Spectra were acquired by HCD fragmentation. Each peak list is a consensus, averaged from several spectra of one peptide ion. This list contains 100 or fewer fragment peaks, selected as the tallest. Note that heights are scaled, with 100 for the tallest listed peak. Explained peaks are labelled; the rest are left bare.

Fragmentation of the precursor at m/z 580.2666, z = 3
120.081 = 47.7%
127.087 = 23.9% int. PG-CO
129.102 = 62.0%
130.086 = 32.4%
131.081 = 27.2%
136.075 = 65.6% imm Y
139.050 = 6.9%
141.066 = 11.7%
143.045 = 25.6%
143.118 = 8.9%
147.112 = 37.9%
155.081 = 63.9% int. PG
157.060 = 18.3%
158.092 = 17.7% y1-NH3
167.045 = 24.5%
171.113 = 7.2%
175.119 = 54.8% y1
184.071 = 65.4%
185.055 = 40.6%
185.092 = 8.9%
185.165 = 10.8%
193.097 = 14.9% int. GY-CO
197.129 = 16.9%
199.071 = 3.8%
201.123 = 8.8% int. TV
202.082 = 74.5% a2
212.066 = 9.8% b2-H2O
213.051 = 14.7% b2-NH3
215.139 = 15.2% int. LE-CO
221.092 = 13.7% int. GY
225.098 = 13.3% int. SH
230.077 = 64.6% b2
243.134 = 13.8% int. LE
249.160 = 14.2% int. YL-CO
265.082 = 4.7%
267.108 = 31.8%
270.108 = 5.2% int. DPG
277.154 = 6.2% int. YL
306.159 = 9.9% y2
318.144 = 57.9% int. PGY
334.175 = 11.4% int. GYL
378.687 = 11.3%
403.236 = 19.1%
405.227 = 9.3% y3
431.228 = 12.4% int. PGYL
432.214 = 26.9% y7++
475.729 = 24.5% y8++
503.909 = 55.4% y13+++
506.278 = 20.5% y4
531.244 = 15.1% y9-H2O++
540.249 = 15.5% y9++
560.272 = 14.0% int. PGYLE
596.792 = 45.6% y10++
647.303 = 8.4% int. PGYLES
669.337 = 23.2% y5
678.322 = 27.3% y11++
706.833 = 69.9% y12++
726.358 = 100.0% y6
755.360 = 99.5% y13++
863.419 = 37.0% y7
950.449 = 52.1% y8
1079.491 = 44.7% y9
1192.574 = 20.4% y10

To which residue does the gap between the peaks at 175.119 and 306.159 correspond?
It works out to 131.040, which fits methionine (M) (residue mass 131.040).

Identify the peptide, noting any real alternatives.
NDPGYLESHGYTVMR
ID confidence: near certain, 99%